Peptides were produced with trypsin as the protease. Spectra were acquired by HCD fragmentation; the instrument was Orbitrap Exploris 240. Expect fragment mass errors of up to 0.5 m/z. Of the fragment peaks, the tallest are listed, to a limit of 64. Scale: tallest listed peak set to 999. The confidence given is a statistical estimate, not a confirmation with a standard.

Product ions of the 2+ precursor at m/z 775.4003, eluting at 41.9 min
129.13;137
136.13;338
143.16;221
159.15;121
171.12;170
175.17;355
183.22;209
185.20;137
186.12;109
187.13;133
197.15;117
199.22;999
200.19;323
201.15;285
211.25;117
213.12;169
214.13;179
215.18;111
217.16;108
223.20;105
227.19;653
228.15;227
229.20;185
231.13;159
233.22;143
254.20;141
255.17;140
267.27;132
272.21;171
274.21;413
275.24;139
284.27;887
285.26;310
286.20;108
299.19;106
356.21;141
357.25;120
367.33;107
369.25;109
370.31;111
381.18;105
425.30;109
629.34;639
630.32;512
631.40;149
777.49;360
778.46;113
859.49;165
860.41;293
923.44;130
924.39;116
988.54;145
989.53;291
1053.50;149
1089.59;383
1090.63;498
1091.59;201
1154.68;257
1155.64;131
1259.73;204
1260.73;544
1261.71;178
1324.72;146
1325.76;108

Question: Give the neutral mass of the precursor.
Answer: 1548.786 Da, the result of (m/z minus 1.00728) times 2.

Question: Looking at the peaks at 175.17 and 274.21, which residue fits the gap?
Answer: They sit 99.04 apart, and that matches valine (V) (residue mass 99.07).

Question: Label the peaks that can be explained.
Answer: 199.22 = a2, 284.27 = b3, 227.19 = b2, 629.34 = y5, 274.21 = y2, 175.17 = y1, 923.44 = y7, 369.25 = a4

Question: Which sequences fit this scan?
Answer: LLGLTEM(ox)FPEEVR
Match probability: 99%

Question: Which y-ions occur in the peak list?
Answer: y1, y2, y5 and y7.